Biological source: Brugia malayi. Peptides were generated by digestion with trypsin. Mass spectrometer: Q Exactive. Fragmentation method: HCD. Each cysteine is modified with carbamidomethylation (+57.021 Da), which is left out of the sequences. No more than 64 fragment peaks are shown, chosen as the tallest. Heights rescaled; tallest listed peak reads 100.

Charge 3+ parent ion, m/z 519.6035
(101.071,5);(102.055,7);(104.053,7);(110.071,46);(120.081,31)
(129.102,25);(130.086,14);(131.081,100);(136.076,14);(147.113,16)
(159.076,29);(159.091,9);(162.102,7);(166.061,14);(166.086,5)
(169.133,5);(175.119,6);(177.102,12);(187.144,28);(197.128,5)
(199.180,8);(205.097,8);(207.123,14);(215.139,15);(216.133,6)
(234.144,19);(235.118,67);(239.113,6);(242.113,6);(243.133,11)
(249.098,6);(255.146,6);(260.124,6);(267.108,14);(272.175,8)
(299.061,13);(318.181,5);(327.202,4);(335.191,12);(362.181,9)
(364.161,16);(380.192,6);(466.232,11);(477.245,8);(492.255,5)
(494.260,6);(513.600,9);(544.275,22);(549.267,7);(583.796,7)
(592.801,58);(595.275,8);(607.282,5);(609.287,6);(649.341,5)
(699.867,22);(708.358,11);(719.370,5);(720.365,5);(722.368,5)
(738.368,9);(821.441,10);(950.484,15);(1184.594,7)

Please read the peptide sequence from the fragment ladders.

For precursor m/z 519.6035 and charge 3+: neutral mass 1555.789 Da.

Starting from water plus a proton (19.018), the y series reads from the C-terminus:
y1 147.113: +128.095 = K
y2 234.144: +87.031 = S
y3 335.191: +101.047 = T
y4 466.232: +131.041 = M
y5 595.275: +129.043 = E
y6 708.358: +113.083 = L/I
y7 821.441: +113.083 = L/I
y8 950.484: +129.043 = E
y10 1184.594: +234.110 = a gap, perhaps A + Y, or F + S, or H + P
Spacing between the final y ion and MH+: 372.20 = an open gap

b series, N-terminal residue first, counted from a proton (1.007):
b2 159.076: +158.069 = a gap, perhaps A + S, or G + T
b3 260.124: +101.048 = T

From b 260.124, y 1184.594 and the neutral mass: 113.09 = L/I

What the steps support is <158.069>TL<234.110>ELLEMTSK; they leave the rest open. Read L as L or I.

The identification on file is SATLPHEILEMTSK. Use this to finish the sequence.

158.069 Da is SA, whose residues add up to 158.069.
234.110 Da is PH, whose residues add up to 234.112.
Calculated mass 1555.792 Da; observed 1555.789 Da.

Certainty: secure
Peak labels:
102.055 → imm. E
104.053 → imm. M
110.071 → imm. H
129.102 → y1-H2O+
130.086 → y1-NH3+
131.081 → a2+
147.113 → y1+
159.076 → b2+
187.144 → internal-TL-CO
197.128 → internal-TL-H2O
207.123 → internal-PH-CO
215.139 → internal-TL
216.133 → y2-H2O+
234.144 → y2+
235.118 → internal-PH
239.113 → internal-HE-CO
242.113 → b3-H2O+
243.133 → internal-EI
249.098 → internal-HE-H2O
260.124 → b3+
267.108 → internal-HE
335.191 → y3+
362.181 → internal-HEI-H2O
364.161 → internal-PHE
380.192 → internal-HEI
466.232 → y4+
477.245 → internal-LPHE
513.600 → p-H2O+++
544.275 → y9++
583.796 → y10-H2O++
592.801 → y10++
595.275 → y5+
649.341 → y11++
699.867 → y12++
708.358 → y6+
719.370 → internal-PHEILE
821.441 → y7+
950.484 → y8+
1184.594 → y10+